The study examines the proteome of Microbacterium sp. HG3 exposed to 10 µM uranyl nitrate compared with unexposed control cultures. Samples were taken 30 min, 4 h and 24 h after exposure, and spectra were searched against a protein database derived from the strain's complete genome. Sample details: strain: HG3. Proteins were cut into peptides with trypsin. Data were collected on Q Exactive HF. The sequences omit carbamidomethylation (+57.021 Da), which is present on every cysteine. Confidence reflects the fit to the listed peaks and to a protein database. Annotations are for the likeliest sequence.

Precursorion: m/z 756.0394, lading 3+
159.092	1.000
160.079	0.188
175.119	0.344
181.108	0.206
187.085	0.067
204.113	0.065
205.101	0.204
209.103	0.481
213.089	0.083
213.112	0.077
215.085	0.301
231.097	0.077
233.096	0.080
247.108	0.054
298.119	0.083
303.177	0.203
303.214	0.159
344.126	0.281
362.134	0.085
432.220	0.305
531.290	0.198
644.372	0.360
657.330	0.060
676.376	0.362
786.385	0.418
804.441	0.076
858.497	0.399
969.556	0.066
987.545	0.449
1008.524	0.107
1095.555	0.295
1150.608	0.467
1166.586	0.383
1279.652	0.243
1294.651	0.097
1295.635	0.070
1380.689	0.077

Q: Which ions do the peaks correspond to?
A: y1 (175.119) | y2 (303.214) | y5 (676.376) | y6 (804.441) | y8 (1008.524) | y9 (1095.555) | y10 (1166.586) | y11 (1294.651) | b2 (209.103) | b6 (657.330) | a2 (181.108) | immonium W (159.092)

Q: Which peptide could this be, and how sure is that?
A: HALTYAEWQASGFQPFEKR
Posterior probability: 99%
Not ruled out: nothing close

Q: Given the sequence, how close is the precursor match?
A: Compared with the calculated m/z (756.0395), the error amounts to -0.1 ppm.

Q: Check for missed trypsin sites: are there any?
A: Missed cleavage count: 1; located after K18.